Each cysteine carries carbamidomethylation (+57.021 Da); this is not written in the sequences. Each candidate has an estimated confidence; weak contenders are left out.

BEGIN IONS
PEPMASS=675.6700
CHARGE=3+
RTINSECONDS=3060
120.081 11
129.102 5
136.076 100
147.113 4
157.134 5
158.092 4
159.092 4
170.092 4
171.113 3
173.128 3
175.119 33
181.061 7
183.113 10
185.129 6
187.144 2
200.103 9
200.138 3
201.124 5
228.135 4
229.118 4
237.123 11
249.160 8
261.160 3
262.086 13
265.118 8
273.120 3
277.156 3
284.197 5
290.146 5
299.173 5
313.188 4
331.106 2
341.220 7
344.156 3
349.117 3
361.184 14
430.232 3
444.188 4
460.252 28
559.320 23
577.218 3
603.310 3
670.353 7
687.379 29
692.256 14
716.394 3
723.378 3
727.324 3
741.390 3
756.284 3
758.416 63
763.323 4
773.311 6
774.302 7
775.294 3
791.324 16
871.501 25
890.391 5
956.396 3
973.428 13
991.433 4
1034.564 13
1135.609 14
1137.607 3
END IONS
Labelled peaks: 136.076 (Imm-Y), 758.416 (y7), 175.119 (y1), 687.379 (y6), 460.252 (y4), 871.501 (y8), 559.320 (y5), 791.324 (b7), 361.184 (y3), 692.256 (b6), 1135.609 (y10), 973.428 (b9-H2O), 1034.564 (y9), 262.086 (b2), 237.123 (internal TY-CO), 183.113 (internal SL-H2O), 200.103 (internal AQ), 249.160 (internal YI-CO), 265.118 (internal TY), 670.353 (y6-NH3), 774.302 (b7-NH3), 773.311 (b7-H2O), 185.129 (internal IA), 201.124 (internal SL), 290.146 (y2), 157.134 (internal IA-CO), 890.391 (b8), 299.173 (internal AQV), 444.188 (b4-H2O), 158.092 (y1-NH3), 313.188 (internal IAQ), 229.118 (internal LD), 991.433 (b9), 228.135 (internal QV), 344.156 (y3-NH3), 173.128 (internal SL-CO), 277.156 (internal YI), 349.117 (b3), 727.324 (b7-CH4SO), 273.120 (y2-NH3), 741.390 (y7-NH3), 171.113 (internal VA), 200.138 (internal QV-CO), 331.106 (b3-H2O)
Best hit: NM[Oxidation]SLDDVVTYIAQVVADR (confident, 99%)
Mods: oxidation on M2
Molecular formula: C86H141N23O31S
Precursor error: -0.1 ppm
Explained intensity: 87%
Bonds covered: 14 of 17
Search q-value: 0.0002
Residues whose order the peaks leave open: N1-M2, L4-D6

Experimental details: Protein cleavage by trypsin. Acquisition: HCD on Q Exactive HF.